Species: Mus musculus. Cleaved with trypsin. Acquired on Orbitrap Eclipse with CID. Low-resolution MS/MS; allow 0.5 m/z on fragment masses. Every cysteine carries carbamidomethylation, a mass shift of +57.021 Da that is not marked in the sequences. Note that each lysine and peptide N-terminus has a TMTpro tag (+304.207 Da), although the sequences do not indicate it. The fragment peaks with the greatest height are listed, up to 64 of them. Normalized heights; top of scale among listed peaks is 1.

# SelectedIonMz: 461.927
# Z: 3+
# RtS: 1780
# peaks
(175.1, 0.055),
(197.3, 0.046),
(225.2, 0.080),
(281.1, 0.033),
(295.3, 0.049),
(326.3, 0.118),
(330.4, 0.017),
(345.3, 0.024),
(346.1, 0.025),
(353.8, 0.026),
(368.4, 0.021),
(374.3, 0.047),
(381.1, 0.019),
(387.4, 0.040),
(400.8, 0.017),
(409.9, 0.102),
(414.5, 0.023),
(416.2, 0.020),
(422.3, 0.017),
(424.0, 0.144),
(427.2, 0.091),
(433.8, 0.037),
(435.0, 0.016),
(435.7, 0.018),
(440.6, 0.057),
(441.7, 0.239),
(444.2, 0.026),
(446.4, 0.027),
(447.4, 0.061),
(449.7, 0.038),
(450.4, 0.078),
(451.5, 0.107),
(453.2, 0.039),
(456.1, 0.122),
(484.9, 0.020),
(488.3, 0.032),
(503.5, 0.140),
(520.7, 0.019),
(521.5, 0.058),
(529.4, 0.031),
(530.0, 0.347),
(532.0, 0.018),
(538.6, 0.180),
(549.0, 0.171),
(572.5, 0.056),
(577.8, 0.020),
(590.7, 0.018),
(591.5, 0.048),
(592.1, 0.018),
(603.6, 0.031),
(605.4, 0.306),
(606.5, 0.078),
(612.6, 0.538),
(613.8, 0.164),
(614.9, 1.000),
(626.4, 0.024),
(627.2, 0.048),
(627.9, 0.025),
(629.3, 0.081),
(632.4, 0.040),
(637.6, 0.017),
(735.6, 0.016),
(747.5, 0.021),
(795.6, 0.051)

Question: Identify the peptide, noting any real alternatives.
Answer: QRYESAGLR 0.98

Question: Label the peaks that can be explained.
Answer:
345.3 → y3
441.7 → b4++
456.1 → p-H2O+++
503.5 → y5
549.0 → b7++
572.5 → b2-NH3
605.4 → b8++
632.4 → y6
795.6 → y7

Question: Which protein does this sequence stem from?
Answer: Phosphoribosylformylglycinamidine synthase (Pfas, Q5SUR0), residues 965 to 973.